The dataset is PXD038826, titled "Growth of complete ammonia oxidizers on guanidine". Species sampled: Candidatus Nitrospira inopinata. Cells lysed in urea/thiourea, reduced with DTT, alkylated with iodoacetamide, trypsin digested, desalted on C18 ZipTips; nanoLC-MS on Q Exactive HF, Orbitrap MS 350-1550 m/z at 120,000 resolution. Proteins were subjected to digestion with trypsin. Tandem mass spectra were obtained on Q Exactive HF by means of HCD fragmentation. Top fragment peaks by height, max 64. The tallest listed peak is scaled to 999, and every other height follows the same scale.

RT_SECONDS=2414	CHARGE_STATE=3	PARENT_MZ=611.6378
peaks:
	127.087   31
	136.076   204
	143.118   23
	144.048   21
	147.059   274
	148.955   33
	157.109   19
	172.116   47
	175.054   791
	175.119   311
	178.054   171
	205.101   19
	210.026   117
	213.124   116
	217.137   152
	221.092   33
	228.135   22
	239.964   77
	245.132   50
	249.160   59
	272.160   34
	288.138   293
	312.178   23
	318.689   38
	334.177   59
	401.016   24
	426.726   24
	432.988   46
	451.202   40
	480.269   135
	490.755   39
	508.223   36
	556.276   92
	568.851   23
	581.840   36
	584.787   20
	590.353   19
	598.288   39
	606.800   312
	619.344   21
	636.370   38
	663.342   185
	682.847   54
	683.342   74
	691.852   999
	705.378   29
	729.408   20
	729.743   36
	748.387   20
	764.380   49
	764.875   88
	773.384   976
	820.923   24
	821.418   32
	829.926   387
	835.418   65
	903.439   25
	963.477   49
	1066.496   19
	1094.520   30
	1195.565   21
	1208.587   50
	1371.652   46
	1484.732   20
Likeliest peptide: (carb)-MLYGLTMQSERPAHR
Confidence: highly likely, 90%
Lower-ranked matches: none found
Molecular formula: C77H125N25O23S2 | Precursor error: +5.1 ppm | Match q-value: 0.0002 | Protein's organism: Candidatus Nitrospira
Labelled peaks: imm(Y) = 136.076 | a1+ = 147.059 | y1-H2O+ = 157.109 | b1+ = 175.054 | y1+ = 175.119 | internal YG = 221.092 | internal GLT = 272.160 | b2+ = 288.138 | y2+ = 312.178 | y5++ = 318.689 | internal LYG = 334.177 | y7++ = 426.726 | b3+ = 451.202 | y4+ = 480.269 | y8++ = 490.755 | b4+ = 508.223 | y9++ = 556.276 | y10-NH3++ = 598.288 | y10++ = 606.800 | y5-NH3+ = 619.344 | y5+ = 636.370 | y11++ = 663.342 | y12-H2O++ = 682.847 | y12-NH3++ = 683.342 | y12++ = 691.852 | y6-NH3+ = 748.387 | y13-H2O++ = 764.380 | y13-NH3++ = 764.875 | y13++ = 773.384 | y14-H2O++ = 820.923 | y14-NH3++ = 821.418 | y14++ = 829.926 | y7-NH3+ = 835.418 | y8-NH3+ = 963.477 | y9-NH3+ = 1094.520 | y10-NH3+ = 1195.565